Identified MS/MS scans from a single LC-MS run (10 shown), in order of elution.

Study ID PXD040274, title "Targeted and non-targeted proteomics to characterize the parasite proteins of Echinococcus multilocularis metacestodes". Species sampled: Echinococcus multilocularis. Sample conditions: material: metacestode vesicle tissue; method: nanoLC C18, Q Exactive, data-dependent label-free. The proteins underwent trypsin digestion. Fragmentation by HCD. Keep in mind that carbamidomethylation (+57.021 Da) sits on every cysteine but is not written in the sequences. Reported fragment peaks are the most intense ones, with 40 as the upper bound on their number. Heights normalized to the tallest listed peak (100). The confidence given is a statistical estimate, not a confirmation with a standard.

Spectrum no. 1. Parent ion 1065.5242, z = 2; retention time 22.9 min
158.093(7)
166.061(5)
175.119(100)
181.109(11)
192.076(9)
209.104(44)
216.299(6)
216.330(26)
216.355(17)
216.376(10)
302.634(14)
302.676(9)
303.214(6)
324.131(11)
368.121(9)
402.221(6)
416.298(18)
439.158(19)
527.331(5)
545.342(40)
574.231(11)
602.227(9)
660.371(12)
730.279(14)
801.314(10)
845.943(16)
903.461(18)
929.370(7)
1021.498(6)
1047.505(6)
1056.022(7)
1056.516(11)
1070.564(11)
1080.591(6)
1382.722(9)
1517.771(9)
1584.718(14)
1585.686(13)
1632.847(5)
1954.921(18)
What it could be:
1. AHDDYQAQLAAERDEIKR at M+1: almost certain, 99%
Theoretical neutral mass: 2128.0297 Da
Residues whose order the peaks leave open: A1-H2, L9-R13
Marked peaks: y1-NH3 158.093, y1 175.119, a2 181.109, b2 209.104, y2 303.214, b3 324.131, int HDD 368.121, y3 416.298, b4 439.158, y4-H2O 527.331, y4 545.342, b5 602.227, y5 660.371, b6 730.279, b7 801.314, y14²⁺ 845.943, y15²⁺ 903.461, b8 929.370, parent-H2O²⁺ 1056.022, parent-NH3²⁺ 1056.516, y9-NH3 1070.564, y12-NH3 1382.722, b14 1584.718, b17 1954.921

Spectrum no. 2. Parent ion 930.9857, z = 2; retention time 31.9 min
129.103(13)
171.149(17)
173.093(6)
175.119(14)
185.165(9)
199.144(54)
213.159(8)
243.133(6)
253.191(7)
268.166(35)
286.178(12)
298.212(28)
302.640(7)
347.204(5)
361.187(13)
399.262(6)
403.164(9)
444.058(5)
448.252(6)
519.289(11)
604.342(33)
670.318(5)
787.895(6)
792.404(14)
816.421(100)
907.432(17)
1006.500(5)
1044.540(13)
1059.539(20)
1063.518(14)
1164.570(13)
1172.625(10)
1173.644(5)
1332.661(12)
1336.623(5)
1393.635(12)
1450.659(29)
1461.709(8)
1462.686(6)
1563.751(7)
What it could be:
1. ATILECLKDPDTSIQR at M+1: almost certain, 99%
Theoretical neutral mass: 1858.9459 Da
Residues whose order the peaks leave open: A1-T2, K8-D9, P10-D11, T12-Q15
Marked peaks: b2 173.093, y1 175.119, int LE 243.133, b3-H2O 268.166, b3 286.178, b4 399.262, int LEC 403.164, y5 604.342, b6-H2O 670.318, y13²⁺ 787.895, y7 816.421, b9 1044.540, y9 1059.539, y10 1172.625, y11 1332.661, y12 1461.709
Likely co-fragmented peptide: VVVIGGGDTGVDCIATATR/2 at m/z 930.98, with b2 199.144, b3 298.212, y3 347.204, y4 448.252, y5 519.289, y7 792.404, y8 907.432, y9 1006.500, y10 1063.518, y11 1164.570, y13 1336.623, y14 1393.635, y15 1450.659, y16 1563.751

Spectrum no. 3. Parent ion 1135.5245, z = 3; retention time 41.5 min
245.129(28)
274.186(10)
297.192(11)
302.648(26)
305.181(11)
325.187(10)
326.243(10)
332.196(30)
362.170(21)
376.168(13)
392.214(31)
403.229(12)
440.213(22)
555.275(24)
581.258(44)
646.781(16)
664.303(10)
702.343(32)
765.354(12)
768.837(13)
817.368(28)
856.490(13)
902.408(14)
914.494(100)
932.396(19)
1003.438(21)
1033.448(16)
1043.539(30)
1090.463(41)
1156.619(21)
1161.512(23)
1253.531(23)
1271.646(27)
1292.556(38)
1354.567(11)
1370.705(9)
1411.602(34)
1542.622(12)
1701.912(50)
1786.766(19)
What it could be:
1. LVIPGGIDSHTHMQMPFMGTYSADDFYSGTK at M+1: highly likely, 90%
Theoretical neutral mass: 3402.5359 Da
Residues whose order the peaks leave open: L1-I3, P4-M15, P16-F17, G29-K31
Marked peaks: y3 305.181, int IPGG 325.187, b3 326.243, int MPF 376.168, y4 392.214, int PGGID 440.213, y5 555.275, y6 702.343, y7 817.368, y8 932.396, y9 1003.438, y10 1090.463, y11 1253.531, y12 1354.567, y13 1411.602, y14 1542.622, y16 1786.766

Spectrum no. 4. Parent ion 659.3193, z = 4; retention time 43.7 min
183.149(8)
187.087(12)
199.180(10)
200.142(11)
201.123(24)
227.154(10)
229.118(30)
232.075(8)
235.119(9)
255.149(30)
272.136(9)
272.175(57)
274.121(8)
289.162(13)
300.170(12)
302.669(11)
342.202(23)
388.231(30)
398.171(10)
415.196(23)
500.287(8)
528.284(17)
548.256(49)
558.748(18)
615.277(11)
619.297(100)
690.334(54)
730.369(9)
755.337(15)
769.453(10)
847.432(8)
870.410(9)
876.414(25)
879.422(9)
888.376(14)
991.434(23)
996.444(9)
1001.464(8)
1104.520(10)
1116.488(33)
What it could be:
1. WIDLIPHNEHCLLDWAACVNR at M+2: highly likely, 90%
2. WIDLIPHN(deam)EHCLLDWAACVNR at M+1: less likely, 10%
Theoretical neutral mass: 2631.2475 Da
Residues whose order the peaks leave open: W1-I2, P6-L12, N20-R21
Marked peaks (best match): int ID-CO 201.123, int ID 229.118, int AC 232.075, int PH 235.119, y2-NH3 272.136, a2 272.175, int CL 274.121, y2 289.162, b2 300.170, int IDL 342.202, y3 388.231, b3 415.196, a4 500.287, b4 528.284, y4 548.256, y5 619.297, y6 690.334, b14-NH3²⁺ 870.410, y7 876.414, y8 991.434, y16²⁺ 996.444, y9 1104.520

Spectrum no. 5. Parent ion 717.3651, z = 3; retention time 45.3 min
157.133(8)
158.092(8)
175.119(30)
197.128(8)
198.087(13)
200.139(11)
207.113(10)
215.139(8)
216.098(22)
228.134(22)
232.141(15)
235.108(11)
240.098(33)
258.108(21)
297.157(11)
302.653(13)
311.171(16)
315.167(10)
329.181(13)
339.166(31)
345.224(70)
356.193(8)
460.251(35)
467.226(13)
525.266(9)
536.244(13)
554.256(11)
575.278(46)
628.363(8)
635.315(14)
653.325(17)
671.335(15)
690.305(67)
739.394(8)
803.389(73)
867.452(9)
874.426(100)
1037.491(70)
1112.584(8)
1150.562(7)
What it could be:
1. EQVQSVLTNLYALDDDLGR at M+1: almost certain, 99%
Theoretical neutral mass: 2148.0699 Da
Residues whose order the peaks leave open: E1-Q2, V3-V6, L7-L10
Marked peaks: y1-NH3 158.092, y1 175.119, int LT-H2O 197.128, int QS-H2O 198.087, int QV-CO 200.139, int YA-CO 207.113, int LT 215.139, int QS 216.098, int QV 228.134, y2 232.141, int YA 235.108, b2-H2O 240.098, b2 258.108, int VQS-H2O 297.157, int VQS 315.167, a3 329.181, b3-H2O 339.166, y3 345.224, int QVQ 356.193, y4 460.251, b4-H2O 467.226, b5-H2O 554.256, y5 575.278, b6-H2O 653.325, b6 671.335, y6 690.305, y7 803.389, b8-H2O 867.452, y8 874.426, y9 1037.491, b10 1112.584

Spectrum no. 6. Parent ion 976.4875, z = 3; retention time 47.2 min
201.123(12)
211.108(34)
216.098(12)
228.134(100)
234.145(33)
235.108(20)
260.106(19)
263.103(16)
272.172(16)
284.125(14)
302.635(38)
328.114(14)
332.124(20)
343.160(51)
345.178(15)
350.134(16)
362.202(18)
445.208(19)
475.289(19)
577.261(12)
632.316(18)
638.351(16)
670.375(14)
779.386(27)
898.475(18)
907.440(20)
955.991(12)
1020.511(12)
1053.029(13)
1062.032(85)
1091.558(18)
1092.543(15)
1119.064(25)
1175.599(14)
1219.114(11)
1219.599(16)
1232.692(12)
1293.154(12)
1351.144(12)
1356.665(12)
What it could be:
1. NLDFSLNPDDTAYLDRPLVEYLQSK at M+1: almost certain, 99%
Theoretical neutral mass: 2925.4396 Da
Residues whose order the peaks leave open: N1-L2, P8-D9, T11-D15, R16-E20, S24-K25
Marked peaks: int SL 201.123, b2-NH3 211.108, int QS 216.098, b2 228.134, y2 234.145, int FS 235.108, int DF 263.103, int PDD 328.114, int DFS-H2O 332.124, b3 343.160, y3-NH3 345.178, int DFS 350.134, y3 362.202, y4 475.289, b5 577.261, y5 638.351, y15²⁺ 898.475, y16²⁺ 955.991, y18-H2O²⁺ 1053.029, y18²⁺ 1062.032, y19²⁺ 1119.064, y20²⁺ 1175.599, y21²⁺ 1219.114, y10 1232.692

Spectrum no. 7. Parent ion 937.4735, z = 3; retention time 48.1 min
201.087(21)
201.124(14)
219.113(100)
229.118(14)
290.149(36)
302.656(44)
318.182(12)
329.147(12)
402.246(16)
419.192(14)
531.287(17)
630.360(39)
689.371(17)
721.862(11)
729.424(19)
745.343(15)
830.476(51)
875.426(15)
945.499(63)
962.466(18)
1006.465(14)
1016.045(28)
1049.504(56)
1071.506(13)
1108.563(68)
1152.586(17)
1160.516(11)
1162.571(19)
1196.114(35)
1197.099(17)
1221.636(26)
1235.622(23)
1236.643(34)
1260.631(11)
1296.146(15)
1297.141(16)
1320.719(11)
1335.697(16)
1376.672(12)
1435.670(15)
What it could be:
1. FAAESGTDARPGSIEVLYDTVVENLR at M+1: almost certain, 99%
Theoretical neutral mass: 2808.3930 Da
Residues whose order the peaks leave open: F1-A2, G6-D8, A9-R10, P11-G12, S13-E15, N24-R26
Marked peaks: int AE 201.087, int SI 201.124, b2 219.113, int EV 229.118, b3 290.149, y3 402.246, b4 419.192, y4 531.287, y5 630.360, y6 729.424, b15²⁺ 745.343, y7 830.476, y8 945.499, b10 1006.465, y18²⁺ 1016.045, y9 1108.563, y21²⁺ 1152.586, b12 1160.516, y22²⁺ 1196.114, y10 1221.636, y23²⁺ 1260.631, y24²⁺ 1296.146, y11 1320.719

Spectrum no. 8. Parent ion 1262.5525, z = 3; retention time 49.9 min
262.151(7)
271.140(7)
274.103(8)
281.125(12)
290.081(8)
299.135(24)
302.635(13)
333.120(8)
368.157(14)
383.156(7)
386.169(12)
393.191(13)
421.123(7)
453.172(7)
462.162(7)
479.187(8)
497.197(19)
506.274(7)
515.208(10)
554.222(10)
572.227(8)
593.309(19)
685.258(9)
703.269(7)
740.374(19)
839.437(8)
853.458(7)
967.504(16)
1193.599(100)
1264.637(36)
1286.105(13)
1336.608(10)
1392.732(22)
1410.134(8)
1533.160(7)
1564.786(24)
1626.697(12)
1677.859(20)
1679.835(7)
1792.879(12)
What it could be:
1. GGTTSEGMEDFTGGMCEMIDLGDKAPENLFSIMSR at M+2: highly likely, 90%
Theoretical neutral mass: 3782.6242 Da
Residues whose order the peaks leave open: G1-D10, G13-I19, G22-D23, P26-E27, S34-R35
Marked peaks: y2 262.151, int SEG 274.103, int CE 290.081, b4-H2O 299.135, b5-H2O 386.169, y3 393.191, int MCE 421.123, y4 506.274, b6-H2O 515.208, b7-H2O 572.227, y5 593.309, b8-H2O 703.269, y6 740.374, y15²⁺ 839.437, y7 853.458, y8 967.504, y10 1193.599, y11 1264.637, y23²⁺ 1286.105, y24²⁺ 1336.608, y12 1392.732, y25²⁺ 1410.134, y14 1564.786, y15 1677.859, y16 1792.879

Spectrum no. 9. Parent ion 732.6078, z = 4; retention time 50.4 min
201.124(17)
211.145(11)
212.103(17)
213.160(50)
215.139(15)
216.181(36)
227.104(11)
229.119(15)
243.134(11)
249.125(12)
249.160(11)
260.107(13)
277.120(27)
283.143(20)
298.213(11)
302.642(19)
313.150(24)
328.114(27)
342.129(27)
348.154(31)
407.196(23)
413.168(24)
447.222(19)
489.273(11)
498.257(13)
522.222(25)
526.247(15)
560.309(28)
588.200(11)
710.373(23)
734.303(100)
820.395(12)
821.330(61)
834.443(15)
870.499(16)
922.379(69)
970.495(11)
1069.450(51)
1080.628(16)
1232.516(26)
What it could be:
1. IVFEAPNTPEDAILALYFTSPDDMEK at M+1: highly likely, 90%
Theoretical neutral mass: 2925.3994 Da
Residues whose order the peaks leave open: I1-V2, F3-E4, P6-L16, P21-D22, M24-K26
Marked peaks: int PN 212.103, b2 213.160, int PE 227.104, int FT 249.125, int FE 277.120, int AIL 298.213, int PNT 313.150, int PDD 328.114, int PED 342.129, int FEA 348.154, y3 407.196, int PEDA 413.168, int VFEA 447.222, b4 489.273, y4 522.222, int PEDAI 526.247, b5 560.309, int PDDME 588.200, y6 734.303, y7 821.330, y8 922.379, y9 1069.450, y10 1232.516

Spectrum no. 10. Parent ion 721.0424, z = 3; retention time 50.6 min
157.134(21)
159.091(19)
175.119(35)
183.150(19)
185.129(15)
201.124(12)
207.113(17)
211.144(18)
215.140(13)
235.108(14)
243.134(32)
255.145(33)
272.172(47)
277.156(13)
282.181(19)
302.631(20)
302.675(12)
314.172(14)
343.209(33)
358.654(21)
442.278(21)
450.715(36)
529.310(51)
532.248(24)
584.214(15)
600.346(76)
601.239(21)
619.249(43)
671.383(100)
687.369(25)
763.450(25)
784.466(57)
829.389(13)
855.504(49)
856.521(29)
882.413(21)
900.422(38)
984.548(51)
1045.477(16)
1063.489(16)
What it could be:
1. QCGSSVPIAYLEAIAASVAPR at M+1: almost certain, 99%
Theoretical neutral mass: 2159.1045 Da
Residues whose order the peaks leave open: Q1-V6, P7-I8
Marked peaks: int IA-CO 157.134, y1 175.119, int PI-CO 183.150, int IA 185.129, int AY-CO 207.113, int PI 211.144, int LE-CO 215.140, int AY 235.108, int LE 243.134, y2-NH3 255.145, y2 272.172, int YL 277.156, int PIA 282.181, int LEA 314.172, y3 343.209, y4 442.278, y5 529.310, y6 600.346, b6-H2O 601.239, b6 619.249, y7 671.383, int PIAYLE 687.369, y8 784.466, b8 829.389, y9 855.504, b9-H2O 882.413, b9 900.422, y10 984.548, b10-H2O 1045.477, b10 1063.489